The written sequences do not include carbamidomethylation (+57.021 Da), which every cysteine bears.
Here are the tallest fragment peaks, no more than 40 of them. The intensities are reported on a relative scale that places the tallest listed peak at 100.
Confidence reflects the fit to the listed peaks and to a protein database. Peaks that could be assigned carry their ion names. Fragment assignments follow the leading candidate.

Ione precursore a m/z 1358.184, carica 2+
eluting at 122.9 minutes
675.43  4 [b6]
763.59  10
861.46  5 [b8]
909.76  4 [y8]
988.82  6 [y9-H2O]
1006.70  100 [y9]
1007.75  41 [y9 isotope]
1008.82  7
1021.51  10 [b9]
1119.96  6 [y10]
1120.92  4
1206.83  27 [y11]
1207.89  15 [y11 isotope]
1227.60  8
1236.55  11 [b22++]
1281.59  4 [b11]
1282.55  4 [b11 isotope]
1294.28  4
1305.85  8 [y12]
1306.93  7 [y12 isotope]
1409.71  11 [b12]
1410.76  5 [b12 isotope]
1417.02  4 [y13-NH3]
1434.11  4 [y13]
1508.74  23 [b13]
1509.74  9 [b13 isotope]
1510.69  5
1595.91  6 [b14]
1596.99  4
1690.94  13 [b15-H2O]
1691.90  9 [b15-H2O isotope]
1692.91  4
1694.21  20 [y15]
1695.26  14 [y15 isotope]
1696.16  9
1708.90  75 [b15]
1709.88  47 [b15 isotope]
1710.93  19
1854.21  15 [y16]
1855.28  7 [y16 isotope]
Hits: {"GKCEEAGECPYQVSLPPLTIQLPK isolated at M+1": "secure, 99%"}
Mods: only the fixed ones | Calculated mass: 2713.3455 Da | Bonds covered: 10 of 23 | Protein: Fibroleukin (FGL2, Q14314) | Residues: 47-70 | Neutral mass: 2714.353 Da (M+1 peak) | Order not fixed by the main ion series: G1-A6, G7-E8, P10-Y11, P17-L22, P23-K24

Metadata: Taxonomy: Homo sapiens. The sample: material: carotid atherosclerotic plaque tissue; clinical group: carotid atherosclerosis; method: SDS-PAGE in-gel tryptic digest, label-free LC-MS/MS; fraction: gel band 9. Peptides were produced with trypsin as the protease. For these spectra the fragmentation method was CID. The fragment scans are low resolution (about ±0.5 m/z).